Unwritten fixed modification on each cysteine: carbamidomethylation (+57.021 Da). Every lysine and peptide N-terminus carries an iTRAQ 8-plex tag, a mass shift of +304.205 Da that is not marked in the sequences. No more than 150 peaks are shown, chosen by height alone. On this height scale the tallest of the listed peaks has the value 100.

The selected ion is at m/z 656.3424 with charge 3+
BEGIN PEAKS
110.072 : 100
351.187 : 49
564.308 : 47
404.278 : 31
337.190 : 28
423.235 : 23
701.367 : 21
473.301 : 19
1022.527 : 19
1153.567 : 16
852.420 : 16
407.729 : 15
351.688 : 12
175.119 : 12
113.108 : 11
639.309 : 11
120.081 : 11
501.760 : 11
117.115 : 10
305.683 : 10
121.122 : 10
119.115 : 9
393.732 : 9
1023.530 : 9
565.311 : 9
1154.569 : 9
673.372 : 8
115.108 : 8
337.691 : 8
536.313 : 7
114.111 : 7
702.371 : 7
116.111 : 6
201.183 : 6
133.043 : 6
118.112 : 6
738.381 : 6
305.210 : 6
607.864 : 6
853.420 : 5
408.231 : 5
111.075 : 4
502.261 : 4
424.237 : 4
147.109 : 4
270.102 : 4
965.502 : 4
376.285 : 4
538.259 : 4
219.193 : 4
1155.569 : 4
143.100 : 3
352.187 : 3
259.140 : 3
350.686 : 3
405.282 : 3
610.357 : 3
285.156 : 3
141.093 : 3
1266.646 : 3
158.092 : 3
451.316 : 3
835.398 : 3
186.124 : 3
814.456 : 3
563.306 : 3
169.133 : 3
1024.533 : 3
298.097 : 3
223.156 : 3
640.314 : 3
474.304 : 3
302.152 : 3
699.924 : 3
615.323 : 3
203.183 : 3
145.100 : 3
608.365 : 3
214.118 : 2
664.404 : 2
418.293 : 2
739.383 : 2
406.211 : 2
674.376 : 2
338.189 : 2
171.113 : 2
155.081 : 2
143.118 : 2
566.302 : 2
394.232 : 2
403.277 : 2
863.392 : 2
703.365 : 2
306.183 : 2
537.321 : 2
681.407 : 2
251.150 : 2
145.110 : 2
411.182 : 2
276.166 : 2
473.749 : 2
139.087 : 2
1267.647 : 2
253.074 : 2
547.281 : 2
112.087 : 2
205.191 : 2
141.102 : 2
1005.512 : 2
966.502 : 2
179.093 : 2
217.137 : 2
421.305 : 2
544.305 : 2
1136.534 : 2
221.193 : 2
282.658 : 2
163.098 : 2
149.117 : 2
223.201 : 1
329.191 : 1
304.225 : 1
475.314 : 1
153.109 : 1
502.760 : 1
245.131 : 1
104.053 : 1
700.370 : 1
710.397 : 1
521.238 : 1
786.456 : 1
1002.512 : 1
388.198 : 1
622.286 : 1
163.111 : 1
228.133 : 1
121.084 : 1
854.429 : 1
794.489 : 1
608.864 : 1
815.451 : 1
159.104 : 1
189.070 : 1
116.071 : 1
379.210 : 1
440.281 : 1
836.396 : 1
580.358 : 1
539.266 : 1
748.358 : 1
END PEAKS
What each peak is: 104.05: immonium M, 110.07: immonium H, 111.08: immonium H iso1, 112.09: immonium R-17, 113.11: reporter, 114.11: reporter, 115.11: reporter, 116.11: reporter, 117.12: reporter, 118.11: reporter, 119.12: reporter, 121.12: reporter, 133.04: immonium C(cam), 143.12: int. GI-28, 158.09: y1-17, 171.11: int. GI, 175.12: y1, 186.12: int. NV-28, 189.07: int. MG, 214.12: int. NV, 217.14: int. LM-28, 223.16: int. HL-28, 228.13: int. IN, 245.13: int. LM, 251.15: int. HL, 259.14: y2-17, 270.10: int. CH-28, 276.17: y2, 285.16: int. GIN, 298.10: int. CH, 302.15: int. LMG, 305.21: intact tag, 351.19: b3(2+), 351.69: b3(2+) iso1, 352.19: b3(2+) iso2, 376.29: a1, 404.28: b1, 405.28: b1 iso1, 406.21: y3-17, 407.73: b4(2+), 408.23: b4(2+) iso1, 411.18: int. CHL, 423.24: y3, 424.24: y3 iso1, 501.76: b6(2+), 502.26: b6(2+) iso1, 502.76: b6(2+) iso2, 521.24: y4-17, 536.31: a2, 537.32: a2 iso1, 538.26: y4, 539.27: y4 iso1, 564.31: b2, 565.31: b2 iso1, 615.32: b8(2+), 622.29: y5-17, 639.31: y5, 640.31: y5 iso1, 673.37: a3, 674.38: a3 iso1, 701.37: b3, 702.37: b3 iso1, 738.38: y6, 739.38: y6 iso1, 786.46: a4, 814.46: b4, 835.40: y7-17, 836.40: y7-17 iso1, 852.42: y7, 853.42: y7 iso1, 854.43: y7 iso2, 965.50: y8, 966.50: y8 iso1, 1002.51: b6, 1005.51: y9-17, 1022.53: y9, 1023.53: y9 iso1, 1024.53: y9 iso2, 1136.53: y10-17, 1153.57: y10, 1154.57: y10 iso1, 1155.57: y10 iso2, 1266.65: y11, 1267.65: y11 iso1
Rank 1: VCHLMGINVTDFTR, high
Mods: only the fixed ones; Monoisotopic mass: 1966.0071 Da; Error: -0.9 ppm; Bonds covered: 13 of 13; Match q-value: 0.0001; From protein: Myosin-11 (MYH11, P35749)

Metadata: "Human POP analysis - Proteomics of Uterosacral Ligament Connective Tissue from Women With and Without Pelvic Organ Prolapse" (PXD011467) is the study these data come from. The biological source of the sample is Homo sapiens. Experimental condition: material: uterosacral ligament connective tissue. enzyme=trypsin. Instrument | Q Exactive.